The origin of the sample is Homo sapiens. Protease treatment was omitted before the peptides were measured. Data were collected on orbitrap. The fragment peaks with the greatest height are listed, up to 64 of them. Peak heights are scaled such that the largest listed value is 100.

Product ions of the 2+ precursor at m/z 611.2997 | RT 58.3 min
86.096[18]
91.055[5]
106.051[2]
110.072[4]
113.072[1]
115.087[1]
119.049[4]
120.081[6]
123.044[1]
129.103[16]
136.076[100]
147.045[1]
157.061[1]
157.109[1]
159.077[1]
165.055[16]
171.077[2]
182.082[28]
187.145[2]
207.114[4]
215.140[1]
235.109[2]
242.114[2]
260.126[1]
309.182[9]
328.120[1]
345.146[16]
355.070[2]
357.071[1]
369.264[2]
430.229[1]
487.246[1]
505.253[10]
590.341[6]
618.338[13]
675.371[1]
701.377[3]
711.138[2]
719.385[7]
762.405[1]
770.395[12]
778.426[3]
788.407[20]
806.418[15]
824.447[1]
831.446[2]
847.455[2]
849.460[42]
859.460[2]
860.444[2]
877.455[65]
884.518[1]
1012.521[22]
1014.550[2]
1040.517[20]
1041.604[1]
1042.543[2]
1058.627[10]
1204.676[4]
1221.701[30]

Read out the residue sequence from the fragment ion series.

The 2+ precursor at m/z 611.2997 corresponds to a neutral mass of 1220.585 Da.

For the b series, read from the N-terminus and start from a proton (1.007):
b? 505.253: +504.246 = an unresolved gap
b? 618.338: +113.085 = L/I
b? 719.385: +101.047 = T
b? 806.418: +87.033 = S
b? 877.455: +71.037 = A
b? 1040.517: +163.062 = Y
Between the last b ion and the whole peptide (MH+ - H2O): 163.06 = Y

Sequence with mass gaps: [gap 504.246]LTSAYY. L = Leu or Ile.

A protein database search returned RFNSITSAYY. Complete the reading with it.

The gap of 504.246 is RFNS, calculated 504.244.
Whole peptide: calculated 1220.583 Da, measured 1220.585.

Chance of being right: 0.99
Peak annotations: 182.082 is y1 | 345.146 is y2 | 505.253 is b4 | 618.338 is b5 | 719.385 is b6 | 806.418 is b7 | 877.455 is b8 | 1040.517 is b9 | 487.246 is b4-H2O | 701.377 is b6-H2O | 788.407 is b7-H2O | 430.229 is b8-H2O++ | 590.341 is a5 | 778.426 is a7 | 849.460 is a8 | 1012.521 is a9 | 159.077 is internal SA | 187.145 is internal IT-CO | 207.114 is internal AY-CO | 215.140 is internal IT | 235.109 is internal AY | 242.114 is internal TSA-H2O | 260.126 is internal TSA | 86.096 is imm(L/I) | 120.081 is imm(F) | 136.076 is imm(Y)